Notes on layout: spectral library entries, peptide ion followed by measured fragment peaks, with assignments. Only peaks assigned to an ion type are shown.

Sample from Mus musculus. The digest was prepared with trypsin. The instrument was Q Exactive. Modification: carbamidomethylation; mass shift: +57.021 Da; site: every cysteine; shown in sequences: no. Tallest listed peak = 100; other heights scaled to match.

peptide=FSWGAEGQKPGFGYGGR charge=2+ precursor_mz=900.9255
[136.075, 3%] (imm. Y)
[159.091, 30%] (imm. W)
[175.117, 6%] (y1+)
[186.086, 2%] (internal-GQ)
[246.122, 2%] (internal-SW-CO)
[274.117, 4%] (internal-SW)
[331.138, 3%] (internal-SWG)
[402.174, 2%] (internal-SWGA)
[403.174, 5%] (b3-H2O+)
[444.184, 4%] (internal-WGAE)
[452.223, 4%] (y4+)
[460.194, 5%] (b4-H2O+)
[509.245, 10%] (y5+)
[531.228, 4%] (b5-H2O+)
[656.311, 3%] (y6+)
[660.270, 4%] (b6-H2O+)
[678.287, 3%] (b6+)
[690.834, 3%] (y14++)
[713.331, 6%] (y7+)
[783.872, 4%] (y15++)
[793.360, 5%] (y8-NH3+)
[810.384, 100%] (y8+)
[827.386, 3%] (y16++)
[827.892, 3%] (y16++ iso1)
[863.361, 3%] (b8+)
[938.479, 18%] (y9+)
[1066.537, 5%] (y10+)
[1106.537, 2%] (y11-NH3+)
[1123.557, 26%] (y11+)
[1234.586, 3%] (y12-H2O+)
[1252.598, 11%] (y12+)
[1323.633, 6%] (y13+)
[1363.635, 2%] (y14-NH3+)
[1380.661, 12%] (y14+)
Confidence: almost certain, 99%